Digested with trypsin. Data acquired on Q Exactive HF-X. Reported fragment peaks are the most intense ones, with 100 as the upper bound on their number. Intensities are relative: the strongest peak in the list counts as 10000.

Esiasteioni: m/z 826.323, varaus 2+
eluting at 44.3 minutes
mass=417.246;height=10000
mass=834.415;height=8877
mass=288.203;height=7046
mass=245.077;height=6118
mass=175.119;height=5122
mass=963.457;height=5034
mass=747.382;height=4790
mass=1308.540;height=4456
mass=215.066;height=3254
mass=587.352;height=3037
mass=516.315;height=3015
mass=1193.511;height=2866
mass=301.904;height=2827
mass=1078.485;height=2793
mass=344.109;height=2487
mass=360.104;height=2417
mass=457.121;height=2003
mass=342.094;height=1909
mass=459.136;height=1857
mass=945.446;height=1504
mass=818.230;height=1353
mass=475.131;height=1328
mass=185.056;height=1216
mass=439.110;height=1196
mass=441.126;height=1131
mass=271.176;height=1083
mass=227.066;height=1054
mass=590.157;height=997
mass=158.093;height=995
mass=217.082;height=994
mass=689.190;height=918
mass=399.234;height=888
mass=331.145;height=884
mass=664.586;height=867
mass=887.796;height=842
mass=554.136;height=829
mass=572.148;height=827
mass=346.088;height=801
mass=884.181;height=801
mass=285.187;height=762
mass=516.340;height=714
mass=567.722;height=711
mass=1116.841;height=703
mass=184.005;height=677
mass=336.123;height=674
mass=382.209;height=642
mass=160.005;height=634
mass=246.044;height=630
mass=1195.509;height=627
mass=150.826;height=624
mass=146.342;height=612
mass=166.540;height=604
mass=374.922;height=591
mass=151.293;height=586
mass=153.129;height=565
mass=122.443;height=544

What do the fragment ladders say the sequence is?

The precursor is at m/z 826.323, its charge is 2+, and its neutral mass is 1650.631 Da.

The y series goes from the C-terminus, and its starting value is water plus a proton (19.018):
y1 175.119: +156.101 = R
y2 288.203: +113.084 = L/I
y3 417.246: +129.043 = E
y4 516.315: +99.069 = V
y5 587.352: +71.037 = A
y6 747.382: +160.030 = C(+57.02)
y7 834.415: +87.033 = S
y8 963.457: +129.042 = E
y9 1078.485: +115.028 = D
y10 1193.511: +115.026 = D
y11 1308.540: +115.029 = D
From: last y ion; to: whole peptide (MH+); difference: 343.10 = a gap, not read here

b series from the N-terminal end, starting value H+ (1.007):
b 215.066: +214.059 = a gap, not read here
b 344.109: +129.043 = E
b 459.136: +115.027 = D
b 689.190: +230.054 = a mass that would fit D + D
b 818.230: +129.040 = E

Putting the steps together: <gap 214.059>EDDDESC[+57.0215]AVELR. This is not a full sequence. Each L may be isoleucine.

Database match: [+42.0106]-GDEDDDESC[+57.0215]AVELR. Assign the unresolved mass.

214.059: [+42.0106]-GD, 214.059 by calculation
Total: 1650.632 Da calculated, 1650.631 Da from the precursor.

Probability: 0.99
Ions assigned:
- y1-NH3, 158.09
- y1, 175.12
- b2, 215.07
- internal ES, 217.08
- internal DE-H2O, 227.07
- internal DE, 245.08
- y2-NH3, 271.18
- y2, 288.20
- internal C[+57.0215]AV, 331.15
- internal DED-H2O, 342.09
- b3, 344.11
- internal DDD, 346.09
- internal DED, 360.10
- y3-H2O, 399.23
- y3, 417.25
- b4-H2O, 441.13
- b4, 459.14
- internal DEDD, 475.13
- y4, 516.32
- y5, 587.35
- b6, 689.19
- y6, 747.38
- b7, 818.23
- y7, 834.42
- y8-H2O, 945.45
- y8, 963.46
- y9, 1078.49
- y10, 1193.51
- y11, 1308.54